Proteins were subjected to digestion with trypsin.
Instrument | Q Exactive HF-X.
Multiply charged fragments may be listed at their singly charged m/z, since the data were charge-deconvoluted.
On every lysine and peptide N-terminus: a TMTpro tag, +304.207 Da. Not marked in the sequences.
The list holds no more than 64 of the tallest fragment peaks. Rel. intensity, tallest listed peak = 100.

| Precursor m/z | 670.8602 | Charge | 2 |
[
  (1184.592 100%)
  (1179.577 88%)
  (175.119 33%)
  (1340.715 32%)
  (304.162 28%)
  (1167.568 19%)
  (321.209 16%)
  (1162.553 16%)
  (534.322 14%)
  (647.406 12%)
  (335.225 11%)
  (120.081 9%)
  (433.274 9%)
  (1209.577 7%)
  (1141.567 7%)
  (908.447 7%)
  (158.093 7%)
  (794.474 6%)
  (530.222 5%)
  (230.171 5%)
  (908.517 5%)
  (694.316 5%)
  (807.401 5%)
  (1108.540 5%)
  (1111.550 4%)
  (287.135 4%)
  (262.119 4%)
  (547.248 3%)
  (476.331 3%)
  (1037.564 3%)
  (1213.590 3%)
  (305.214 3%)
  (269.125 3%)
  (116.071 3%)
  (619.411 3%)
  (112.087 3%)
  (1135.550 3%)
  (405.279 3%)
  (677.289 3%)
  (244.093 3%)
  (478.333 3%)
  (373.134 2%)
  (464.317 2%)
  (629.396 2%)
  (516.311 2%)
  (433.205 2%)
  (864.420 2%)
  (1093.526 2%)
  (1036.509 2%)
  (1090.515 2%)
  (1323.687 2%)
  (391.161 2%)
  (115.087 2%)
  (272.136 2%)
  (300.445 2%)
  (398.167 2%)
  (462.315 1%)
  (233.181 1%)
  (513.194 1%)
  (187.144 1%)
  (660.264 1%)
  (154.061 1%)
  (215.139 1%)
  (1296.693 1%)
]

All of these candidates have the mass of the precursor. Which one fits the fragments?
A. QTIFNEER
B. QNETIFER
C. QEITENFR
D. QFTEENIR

Select A (QTIFNEER).

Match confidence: 0.99
Explained peaks:
112.087,imm R-17
120.081,imm F
158.093,y1-17
175.119,y1
287.135,y2-17
304.162,y2
305.214,cleaved tag
373.134,int NEE
391.161,int FNE
405.279,a1
433.205,y3
433.274,b1
516.311,b2-18
530.222,y4-17
534.322,b2
547.248,y4
619.411,a3
629.396,b3-18
647.406,b3
677.289,y5-17
694.316,y5
794.474,b4
807.401,y6
908.447,y7
908.517,b5
1037.564,b6
1340.715,precursor